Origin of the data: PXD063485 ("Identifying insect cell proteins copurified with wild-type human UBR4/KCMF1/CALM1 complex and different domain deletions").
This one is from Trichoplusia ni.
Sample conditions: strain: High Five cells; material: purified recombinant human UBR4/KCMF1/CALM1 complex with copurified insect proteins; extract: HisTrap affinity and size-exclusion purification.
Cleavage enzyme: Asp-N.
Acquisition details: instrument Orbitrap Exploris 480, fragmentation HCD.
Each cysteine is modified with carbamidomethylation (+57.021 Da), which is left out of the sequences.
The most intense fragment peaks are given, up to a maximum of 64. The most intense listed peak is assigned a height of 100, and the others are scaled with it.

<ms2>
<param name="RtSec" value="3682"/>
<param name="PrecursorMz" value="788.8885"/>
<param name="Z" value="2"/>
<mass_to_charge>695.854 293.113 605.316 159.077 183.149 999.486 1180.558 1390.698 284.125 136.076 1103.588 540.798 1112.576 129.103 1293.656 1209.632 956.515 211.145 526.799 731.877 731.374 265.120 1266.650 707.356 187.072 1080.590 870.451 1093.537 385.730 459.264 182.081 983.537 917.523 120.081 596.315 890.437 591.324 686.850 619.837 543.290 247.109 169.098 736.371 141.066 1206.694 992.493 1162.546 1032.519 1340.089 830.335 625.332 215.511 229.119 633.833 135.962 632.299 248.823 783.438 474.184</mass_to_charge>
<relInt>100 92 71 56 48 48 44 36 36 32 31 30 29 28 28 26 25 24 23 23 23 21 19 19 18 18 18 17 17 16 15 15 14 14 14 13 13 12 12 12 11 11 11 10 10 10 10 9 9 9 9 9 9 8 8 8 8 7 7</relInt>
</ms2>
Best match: DAPLSTRSKFYEY (99%)
PTMs: none
Precursor mass error: +3.5 ppm
Taxon: Trichoplusia ni
Stretches of unproven order: R7-K9
Ion assignments: 120.081 = Imm-F | 136.076 = Imm-Y | 159.077 = a_2 | 169.098 = internal AP | 182.081 = y_1 | 183.149 = internal PL-CO | 187.072 = b_2 | 211.145 = internal PL | 284.125 = b_3 | 293.113 = y_2-H2O | 474.184 = y_3 | 543.290 = b_10-H2O²⁺ | 633.833 = b_11²⁺ | 686.850 = y_11-H2O²⁺ | 695.854 = y_11²⁺ | 731.374 = y_12²⁺ | 731.877 = y_12²⁺ isotope | 956.515 = b_9 | 992.493 = y_7 | 1093.537 = y_8 | 1103.588 = b_10 | 1162.546 = y_9-H2O | 1180.558 = y_9 | 1266.650 = b_11 | 1293.656 = y_10 | 1390.698 = y_11